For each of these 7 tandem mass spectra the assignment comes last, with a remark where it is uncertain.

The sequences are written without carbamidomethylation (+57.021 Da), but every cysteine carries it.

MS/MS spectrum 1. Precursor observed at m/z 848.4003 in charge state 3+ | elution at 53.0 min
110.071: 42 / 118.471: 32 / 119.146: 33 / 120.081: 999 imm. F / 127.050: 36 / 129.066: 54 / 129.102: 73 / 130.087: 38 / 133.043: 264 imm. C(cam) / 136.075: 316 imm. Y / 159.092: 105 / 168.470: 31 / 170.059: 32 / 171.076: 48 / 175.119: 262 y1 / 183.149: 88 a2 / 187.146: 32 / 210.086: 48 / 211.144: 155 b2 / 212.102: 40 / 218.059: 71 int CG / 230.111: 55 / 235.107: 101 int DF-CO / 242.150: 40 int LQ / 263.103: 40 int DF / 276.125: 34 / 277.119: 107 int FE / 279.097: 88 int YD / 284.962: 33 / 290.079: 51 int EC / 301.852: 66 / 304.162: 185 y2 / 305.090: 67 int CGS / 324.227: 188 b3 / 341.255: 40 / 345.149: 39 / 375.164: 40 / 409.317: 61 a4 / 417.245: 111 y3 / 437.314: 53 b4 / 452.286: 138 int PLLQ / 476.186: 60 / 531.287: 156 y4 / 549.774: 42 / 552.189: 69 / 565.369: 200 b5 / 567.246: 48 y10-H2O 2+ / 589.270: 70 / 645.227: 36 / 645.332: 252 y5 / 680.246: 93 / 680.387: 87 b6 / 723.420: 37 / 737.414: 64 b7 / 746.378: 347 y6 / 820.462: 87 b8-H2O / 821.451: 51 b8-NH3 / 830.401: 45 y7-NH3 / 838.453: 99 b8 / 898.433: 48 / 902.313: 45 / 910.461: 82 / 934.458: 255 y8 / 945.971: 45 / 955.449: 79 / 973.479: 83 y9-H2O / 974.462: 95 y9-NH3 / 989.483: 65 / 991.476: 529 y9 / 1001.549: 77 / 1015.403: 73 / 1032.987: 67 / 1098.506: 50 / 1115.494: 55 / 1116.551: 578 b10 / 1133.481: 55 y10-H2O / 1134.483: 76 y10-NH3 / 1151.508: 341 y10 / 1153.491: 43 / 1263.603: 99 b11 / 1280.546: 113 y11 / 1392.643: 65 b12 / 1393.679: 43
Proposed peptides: {"IPLLQN(deam)GTYDFECGSTTNNLER": "confident, 98%"}

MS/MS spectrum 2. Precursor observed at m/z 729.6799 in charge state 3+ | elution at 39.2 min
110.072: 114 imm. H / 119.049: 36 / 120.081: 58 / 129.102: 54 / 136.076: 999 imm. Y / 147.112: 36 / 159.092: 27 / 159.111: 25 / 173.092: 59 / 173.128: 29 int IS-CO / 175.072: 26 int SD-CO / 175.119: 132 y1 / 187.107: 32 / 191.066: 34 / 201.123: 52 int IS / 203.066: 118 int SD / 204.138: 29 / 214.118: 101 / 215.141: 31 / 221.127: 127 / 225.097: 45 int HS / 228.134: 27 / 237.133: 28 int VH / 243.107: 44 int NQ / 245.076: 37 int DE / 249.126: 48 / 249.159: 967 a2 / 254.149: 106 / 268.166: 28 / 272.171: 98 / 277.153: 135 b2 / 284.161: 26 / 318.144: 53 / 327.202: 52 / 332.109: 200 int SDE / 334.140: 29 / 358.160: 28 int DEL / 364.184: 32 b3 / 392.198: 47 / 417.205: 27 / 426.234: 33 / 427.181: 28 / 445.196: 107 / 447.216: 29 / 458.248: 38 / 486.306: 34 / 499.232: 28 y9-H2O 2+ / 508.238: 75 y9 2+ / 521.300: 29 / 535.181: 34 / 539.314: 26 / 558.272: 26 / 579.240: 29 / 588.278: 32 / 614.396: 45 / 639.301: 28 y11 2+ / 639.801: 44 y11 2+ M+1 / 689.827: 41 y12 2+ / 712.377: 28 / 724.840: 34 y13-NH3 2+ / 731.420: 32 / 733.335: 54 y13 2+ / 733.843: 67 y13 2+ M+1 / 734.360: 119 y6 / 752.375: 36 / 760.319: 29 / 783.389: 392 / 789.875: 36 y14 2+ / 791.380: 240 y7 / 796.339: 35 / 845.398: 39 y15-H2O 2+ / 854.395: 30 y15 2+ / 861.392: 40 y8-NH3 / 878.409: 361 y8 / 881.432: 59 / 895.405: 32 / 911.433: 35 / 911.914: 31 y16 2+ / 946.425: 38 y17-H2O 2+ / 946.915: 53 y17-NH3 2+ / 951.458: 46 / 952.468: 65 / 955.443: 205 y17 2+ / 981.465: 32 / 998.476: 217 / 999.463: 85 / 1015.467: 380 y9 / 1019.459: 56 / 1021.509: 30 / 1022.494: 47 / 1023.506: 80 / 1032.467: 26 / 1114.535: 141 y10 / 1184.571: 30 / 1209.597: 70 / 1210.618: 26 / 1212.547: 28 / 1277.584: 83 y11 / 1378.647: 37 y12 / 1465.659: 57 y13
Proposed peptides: {"YISDELSTYVHSGPGNQYR as its M+1 isotope": "confident, 99%"}

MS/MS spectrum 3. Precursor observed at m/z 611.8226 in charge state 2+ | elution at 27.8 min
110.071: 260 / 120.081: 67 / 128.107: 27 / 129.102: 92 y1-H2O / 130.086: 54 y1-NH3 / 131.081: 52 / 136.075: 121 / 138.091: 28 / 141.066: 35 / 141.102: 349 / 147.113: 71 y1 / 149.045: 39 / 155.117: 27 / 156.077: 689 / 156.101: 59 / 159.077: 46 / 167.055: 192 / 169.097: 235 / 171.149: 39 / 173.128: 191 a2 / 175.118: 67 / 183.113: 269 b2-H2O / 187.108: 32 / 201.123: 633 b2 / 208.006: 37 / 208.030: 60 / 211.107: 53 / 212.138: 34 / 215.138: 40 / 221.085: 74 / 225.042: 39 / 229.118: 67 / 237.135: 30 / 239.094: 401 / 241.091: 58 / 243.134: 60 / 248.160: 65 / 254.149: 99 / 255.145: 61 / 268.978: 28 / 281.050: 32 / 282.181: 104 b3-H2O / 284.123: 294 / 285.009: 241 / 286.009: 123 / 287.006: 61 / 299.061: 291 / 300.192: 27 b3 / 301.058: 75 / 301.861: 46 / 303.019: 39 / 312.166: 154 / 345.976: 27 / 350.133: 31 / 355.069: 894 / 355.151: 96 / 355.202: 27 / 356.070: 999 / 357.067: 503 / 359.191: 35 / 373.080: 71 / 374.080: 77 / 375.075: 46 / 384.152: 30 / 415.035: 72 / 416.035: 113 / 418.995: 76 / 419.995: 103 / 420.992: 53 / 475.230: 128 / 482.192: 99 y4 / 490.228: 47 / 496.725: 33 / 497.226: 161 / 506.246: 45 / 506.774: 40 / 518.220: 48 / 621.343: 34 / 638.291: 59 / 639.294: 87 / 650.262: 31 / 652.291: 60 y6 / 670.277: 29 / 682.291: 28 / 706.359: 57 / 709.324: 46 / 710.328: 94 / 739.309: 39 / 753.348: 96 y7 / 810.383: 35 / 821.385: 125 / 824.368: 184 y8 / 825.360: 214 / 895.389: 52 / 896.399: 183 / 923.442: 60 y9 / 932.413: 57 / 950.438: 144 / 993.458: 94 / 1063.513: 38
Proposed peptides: {"VTVVATGIGM(diox)DK": "fairly confident, 90%"}

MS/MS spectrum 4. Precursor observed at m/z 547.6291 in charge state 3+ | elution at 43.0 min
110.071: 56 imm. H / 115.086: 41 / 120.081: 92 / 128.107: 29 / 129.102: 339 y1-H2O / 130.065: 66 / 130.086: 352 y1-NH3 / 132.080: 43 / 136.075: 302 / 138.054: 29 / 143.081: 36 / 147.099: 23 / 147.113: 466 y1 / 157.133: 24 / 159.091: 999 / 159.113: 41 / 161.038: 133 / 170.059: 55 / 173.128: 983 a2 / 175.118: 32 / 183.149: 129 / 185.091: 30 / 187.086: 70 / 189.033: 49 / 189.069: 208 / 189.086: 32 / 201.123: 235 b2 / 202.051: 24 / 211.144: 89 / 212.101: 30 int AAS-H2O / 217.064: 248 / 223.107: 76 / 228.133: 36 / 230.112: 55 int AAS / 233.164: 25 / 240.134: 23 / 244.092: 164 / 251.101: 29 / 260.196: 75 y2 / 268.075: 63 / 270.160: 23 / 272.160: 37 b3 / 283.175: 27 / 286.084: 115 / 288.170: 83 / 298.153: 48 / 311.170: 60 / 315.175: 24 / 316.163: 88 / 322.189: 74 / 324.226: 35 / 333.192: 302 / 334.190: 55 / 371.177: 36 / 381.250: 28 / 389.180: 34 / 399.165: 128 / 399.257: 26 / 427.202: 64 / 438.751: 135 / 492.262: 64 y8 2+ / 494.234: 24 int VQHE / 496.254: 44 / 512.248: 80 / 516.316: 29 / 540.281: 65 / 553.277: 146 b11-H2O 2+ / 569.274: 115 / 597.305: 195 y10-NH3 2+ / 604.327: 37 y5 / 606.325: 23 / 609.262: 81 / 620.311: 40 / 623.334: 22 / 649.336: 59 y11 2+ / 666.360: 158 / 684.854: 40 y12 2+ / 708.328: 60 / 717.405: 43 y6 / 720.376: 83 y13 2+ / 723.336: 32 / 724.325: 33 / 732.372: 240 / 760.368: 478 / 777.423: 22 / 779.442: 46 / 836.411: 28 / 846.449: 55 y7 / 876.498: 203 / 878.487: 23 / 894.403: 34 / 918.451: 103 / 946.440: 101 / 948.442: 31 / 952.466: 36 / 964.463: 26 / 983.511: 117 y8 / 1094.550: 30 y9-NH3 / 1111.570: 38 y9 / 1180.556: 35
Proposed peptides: {"SLAASVQHELSQELK as its M+1 isotope": "confident, 99%"}

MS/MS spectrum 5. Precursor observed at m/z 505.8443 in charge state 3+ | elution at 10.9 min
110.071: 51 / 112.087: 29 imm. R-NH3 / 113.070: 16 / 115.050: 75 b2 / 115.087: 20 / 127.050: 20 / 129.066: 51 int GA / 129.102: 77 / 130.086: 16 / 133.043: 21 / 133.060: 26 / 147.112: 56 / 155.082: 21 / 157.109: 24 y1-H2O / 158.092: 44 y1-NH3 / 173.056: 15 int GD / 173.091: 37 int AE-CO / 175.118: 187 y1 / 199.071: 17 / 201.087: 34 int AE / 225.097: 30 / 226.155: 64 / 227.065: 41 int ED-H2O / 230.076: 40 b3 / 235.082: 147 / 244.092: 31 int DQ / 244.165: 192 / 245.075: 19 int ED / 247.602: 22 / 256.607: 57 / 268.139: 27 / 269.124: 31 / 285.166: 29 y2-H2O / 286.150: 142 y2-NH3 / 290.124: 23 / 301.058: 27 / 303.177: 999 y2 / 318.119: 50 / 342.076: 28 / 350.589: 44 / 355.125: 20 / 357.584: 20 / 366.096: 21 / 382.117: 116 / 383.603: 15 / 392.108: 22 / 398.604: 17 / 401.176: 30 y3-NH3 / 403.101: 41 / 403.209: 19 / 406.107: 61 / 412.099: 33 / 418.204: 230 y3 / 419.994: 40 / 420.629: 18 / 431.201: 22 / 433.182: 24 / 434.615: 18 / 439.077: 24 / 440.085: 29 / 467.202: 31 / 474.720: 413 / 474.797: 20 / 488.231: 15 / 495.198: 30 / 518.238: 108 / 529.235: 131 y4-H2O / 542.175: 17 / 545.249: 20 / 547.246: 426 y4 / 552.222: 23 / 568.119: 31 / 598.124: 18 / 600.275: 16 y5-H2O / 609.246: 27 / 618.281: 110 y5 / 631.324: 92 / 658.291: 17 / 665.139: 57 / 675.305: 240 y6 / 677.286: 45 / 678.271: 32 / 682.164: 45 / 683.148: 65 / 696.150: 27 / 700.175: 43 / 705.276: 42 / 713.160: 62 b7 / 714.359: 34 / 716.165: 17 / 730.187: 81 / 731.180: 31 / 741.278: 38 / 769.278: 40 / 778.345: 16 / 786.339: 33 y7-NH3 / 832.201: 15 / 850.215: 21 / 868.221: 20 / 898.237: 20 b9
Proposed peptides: {"GGDSVEDQGAEDQR plus an iron(III) ion in place of three protons (+52.911 Da), site not determined": "fairly confident, 90%"}

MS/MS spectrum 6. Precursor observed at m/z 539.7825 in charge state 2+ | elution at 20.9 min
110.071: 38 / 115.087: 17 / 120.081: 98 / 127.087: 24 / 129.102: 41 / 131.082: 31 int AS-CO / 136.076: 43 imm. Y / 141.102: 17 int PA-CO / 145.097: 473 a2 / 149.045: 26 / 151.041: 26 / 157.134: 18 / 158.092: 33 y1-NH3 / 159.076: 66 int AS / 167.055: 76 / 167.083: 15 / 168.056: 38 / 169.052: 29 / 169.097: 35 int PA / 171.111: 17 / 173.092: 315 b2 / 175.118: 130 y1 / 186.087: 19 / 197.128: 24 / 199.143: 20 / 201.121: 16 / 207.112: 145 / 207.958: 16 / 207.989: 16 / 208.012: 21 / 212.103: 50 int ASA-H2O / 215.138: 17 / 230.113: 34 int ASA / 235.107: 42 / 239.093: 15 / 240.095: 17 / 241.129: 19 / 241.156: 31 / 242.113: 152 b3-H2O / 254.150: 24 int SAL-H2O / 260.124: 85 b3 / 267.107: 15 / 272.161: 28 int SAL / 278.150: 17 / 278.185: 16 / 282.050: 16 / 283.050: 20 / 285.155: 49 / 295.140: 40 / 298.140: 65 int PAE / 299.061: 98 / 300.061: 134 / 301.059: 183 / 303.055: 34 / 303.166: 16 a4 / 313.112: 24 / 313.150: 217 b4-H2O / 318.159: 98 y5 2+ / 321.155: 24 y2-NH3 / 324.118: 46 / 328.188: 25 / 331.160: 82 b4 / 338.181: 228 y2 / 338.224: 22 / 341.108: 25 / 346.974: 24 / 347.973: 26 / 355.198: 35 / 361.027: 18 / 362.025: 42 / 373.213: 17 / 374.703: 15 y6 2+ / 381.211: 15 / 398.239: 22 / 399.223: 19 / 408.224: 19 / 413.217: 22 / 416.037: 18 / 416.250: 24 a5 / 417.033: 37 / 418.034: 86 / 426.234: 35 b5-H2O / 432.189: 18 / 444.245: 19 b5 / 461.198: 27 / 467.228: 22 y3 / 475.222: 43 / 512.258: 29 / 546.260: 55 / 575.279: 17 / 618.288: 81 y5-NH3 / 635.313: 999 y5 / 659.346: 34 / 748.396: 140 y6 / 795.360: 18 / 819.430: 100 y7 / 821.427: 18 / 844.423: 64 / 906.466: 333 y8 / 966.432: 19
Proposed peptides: {"TASALPAEYR": "confident, 99%"}

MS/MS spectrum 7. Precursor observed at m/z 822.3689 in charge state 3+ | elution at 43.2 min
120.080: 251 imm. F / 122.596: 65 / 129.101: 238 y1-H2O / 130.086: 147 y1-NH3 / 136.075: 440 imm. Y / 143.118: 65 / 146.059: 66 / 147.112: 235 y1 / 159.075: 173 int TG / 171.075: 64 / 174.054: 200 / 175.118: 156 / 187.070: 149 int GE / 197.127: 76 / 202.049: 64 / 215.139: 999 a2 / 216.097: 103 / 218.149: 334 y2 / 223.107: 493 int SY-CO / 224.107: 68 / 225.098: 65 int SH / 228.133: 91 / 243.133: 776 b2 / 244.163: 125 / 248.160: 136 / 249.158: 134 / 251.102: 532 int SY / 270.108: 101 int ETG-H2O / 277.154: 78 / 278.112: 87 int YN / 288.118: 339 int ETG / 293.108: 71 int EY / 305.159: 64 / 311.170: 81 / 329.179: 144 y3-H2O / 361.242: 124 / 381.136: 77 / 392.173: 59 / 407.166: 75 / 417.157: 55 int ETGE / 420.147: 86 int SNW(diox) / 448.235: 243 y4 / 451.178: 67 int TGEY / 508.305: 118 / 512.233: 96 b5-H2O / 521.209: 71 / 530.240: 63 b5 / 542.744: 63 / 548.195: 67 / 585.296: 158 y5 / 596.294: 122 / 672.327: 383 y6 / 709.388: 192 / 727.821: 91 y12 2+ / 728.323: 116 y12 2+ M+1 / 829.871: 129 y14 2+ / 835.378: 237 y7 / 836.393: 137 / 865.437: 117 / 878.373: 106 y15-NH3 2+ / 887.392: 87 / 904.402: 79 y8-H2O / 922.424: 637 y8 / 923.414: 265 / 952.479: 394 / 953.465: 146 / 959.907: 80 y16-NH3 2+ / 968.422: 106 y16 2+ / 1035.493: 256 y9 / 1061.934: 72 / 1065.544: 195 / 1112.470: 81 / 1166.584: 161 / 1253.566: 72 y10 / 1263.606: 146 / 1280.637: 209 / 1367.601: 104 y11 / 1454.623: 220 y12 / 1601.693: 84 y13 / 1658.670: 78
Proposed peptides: {"LETGEYNGFSNW(diox)ISYSHTEAK": "tentative, 45%", "LETGEYNGFSNW(diox)LSYSHTEAK": "tentative, 45%"}

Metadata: Proteins were digested with trypsin. Which instrument and fragmentation? Q Exactive and HCD.